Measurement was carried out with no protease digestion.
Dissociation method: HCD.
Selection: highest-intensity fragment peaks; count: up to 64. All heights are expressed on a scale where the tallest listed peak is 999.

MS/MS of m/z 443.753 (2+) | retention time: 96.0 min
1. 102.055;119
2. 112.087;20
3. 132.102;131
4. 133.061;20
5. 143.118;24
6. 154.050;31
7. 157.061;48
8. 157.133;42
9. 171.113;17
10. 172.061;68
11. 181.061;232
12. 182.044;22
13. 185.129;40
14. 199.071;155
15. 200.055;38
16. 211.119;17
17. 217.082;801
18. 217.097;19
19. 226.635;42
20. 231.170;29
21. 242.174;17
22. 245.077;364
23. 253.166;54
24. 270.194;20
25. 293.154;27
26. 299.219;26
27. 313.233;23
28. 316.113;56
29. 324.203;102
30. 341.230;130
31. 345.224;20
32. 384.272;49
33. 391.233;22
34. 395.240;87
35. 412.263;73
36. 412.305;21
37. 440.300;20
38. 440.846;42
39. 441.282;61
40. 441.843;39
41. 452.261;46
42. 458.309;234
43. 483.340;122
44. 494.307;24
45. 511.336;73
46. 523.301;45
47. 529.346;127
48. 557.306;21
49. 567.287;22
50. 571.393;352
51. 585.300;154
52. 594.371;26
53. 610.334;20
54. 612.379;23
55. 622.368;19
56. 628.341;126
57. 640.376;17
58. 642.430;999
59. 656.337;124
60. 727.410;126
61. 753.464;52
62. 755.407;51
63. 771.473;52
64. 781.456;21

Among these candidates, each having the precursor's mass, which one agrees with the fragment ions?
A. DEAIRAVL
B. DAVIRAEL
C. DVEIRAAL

Answer A: DEAIRAVL.

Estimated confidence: 0.99
Ion assignments: 132.10 y1 | 231.17 y2 | 458.31 y4 | 571.39 y5 | 642.43 y6 | 771.47 y7 | 245.08 b2 | 316.11 b3 | 585.30 b5 | 293.15 b5(2+) | 656.34 b6 | 755.41 b7 | 440.30 y4-H2O | 441.28 y4-NH3 | 753.46 y7-H2O | 567.29 b5-H2O | 217.08 a2 | 557.31 a5 | 628.34 a6 | 727.41 a7 | 143.12 int(AV-CO) | 157.13 int(AI-CO) | 171.11 int(AV) | 185.13 int(AI) | 270.19 int(IR) | 341.23 int(AIR) | 102.06 imm. E | 112.09 imm. R-NH3